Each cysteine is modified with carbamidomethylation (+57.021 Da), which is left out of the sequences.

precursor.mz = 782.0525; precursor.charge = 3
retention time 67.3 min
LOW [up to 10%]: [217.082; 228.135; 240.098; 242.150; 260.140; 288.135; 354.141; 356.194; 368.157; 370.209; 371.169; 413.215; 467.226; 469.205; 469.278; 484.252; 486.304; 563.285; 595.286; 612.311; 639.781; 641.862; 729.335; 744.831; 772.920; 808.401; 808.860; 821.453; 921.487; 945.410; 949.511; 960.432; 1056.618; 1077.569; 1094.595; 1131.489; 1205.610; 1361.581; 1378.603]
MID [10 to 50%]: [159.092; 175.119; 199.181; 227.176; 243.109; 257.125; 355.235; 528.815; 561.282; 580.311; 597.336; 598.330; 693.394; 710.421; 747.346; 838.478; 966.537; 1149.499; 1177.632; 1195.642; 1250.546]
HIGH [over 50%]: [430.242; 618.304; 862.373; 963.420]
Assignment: LLQNQIQQQTWTDEGMPSAR [0.99]
Calculated mass: 2343.1277 Da
Backbone bonds with an ion: 16 of 19
Observed mass: 2343.136 Da
Fragment matches: 963.420 is y9, 430.242 is y4, 862.373 is y8, 618.304 is y6, 1149.499 is y10, 747.346 is y7, 159.092 is imm(W), 1250.546 is y11, 597.336 is b5, 710.421 is b6, 199.181 is a2, 561.282 is y5, 580.311 is b5-NH3, 243.109 is int QN, 257.125 is int QQ, 693.394 is b6-NH3, 355.235 is b3, 838.478 is b7, 1177.632 is b10-H2O, 175.119 is y1, 966.537 is b8, 227.176 is b2, 1195.642 is b10, 484.252 is int LQNQ, 288.135 is int TW, 469.278 is b4, 413.215 is y4-NH3, 821.453 is b7-NH3, 242.150 is int LQ, 356.194 is int LQN, 1094.595 is b9, 260.140 is int TW-CO, 371.169 is int QNQ, 744.831 is y13-H2O++, 808.860 is y14-H2O++, 217.082 is int TD, 1378.603 is y12, 729.335 is y7-H2O, 945.410 is y9-H2O, 370.209 is int QIQ, 1131.489 is y10-H2O, 1077.569 is b9-NH3, 1361.581 is y12-NH3, 949.511 is b8-NH3

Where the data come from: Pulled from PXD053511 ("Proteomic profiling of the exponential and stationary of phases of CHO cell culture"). Organism of origin: Cricetulus griseus. Recorded for this sample: strain: CHO-K1GS (non-antibody producing); material: cell pellet; medium: CD FortiCHO with 4 mM L-glutamine; treatment: cycloheximide before harvest; dose: 100 µg/ml for 5 min; time: 96 h (exponential phase). Protease used: trypsin. The spectra come from Orbitrap Eclipse, and fragmentation was by HCD.